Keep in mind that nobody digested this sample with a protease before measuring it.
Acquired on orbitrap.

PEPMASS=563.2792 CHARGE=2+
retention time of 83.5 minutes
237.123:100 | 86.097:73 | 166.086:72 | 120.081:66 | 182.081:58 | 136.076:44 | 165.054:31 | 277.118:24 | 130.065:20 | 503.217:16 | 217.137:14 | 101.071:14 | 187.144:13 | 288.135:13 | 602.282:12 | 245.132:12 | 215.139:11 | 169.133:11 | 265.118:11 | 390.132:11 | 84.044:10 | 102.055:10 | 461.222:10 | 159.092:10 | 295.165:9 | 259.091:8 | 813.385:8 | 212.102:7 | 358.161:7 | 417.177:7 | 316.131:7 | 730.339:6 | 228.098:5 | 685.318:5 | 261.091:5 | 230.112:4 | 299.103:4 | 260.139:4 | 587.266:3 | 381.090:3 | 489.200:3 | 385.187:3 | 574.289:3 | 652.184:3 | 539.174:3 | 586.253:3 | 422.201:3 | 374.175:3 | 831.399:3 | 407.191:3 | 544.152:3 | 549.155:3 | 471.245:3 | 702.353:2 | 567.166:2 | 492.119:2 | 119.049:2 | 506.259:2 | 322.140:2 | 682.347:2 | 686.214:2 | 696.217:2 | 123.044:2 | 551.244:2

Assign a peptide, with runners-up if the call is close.
LMEEVQTLY
Conf.: secure

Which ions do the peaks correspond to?
y1+ = 182.08, y2+ = 295.17, b2+ = 245.13, b3+ = 374.18, b4+ = 503.22, b5+ = 602.28, b6+ = 730.34, b7+ = 831.40, y4-H2O+ = 506.26, b7-H2O+ = 813.39, a2+ = 217.14, a5+ = 574.29, a6+ = 702.35, internal-EEV = 358.16, internal-MEE = 390.13, internal-MEEV = 489.20, imm E-H2O = 84.04, imm L/I = 86.10, imm Q = 101.07, imm E = 102.06, imm Y = 136.08

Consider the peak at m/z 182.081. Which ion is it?
The m/z 182.081 peak is y1+, meaning the last residue (Y), charge 1+.

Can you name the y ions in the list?
y1 and y2.

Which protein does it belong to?
Influenza virus NS1A-binding protein (IVNS1ABP, Q9Y6Y0), residues 216 to 224.

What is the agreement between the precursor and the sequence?
That is an error of +1.3 ppm, since the calculated m/z is 563.2785.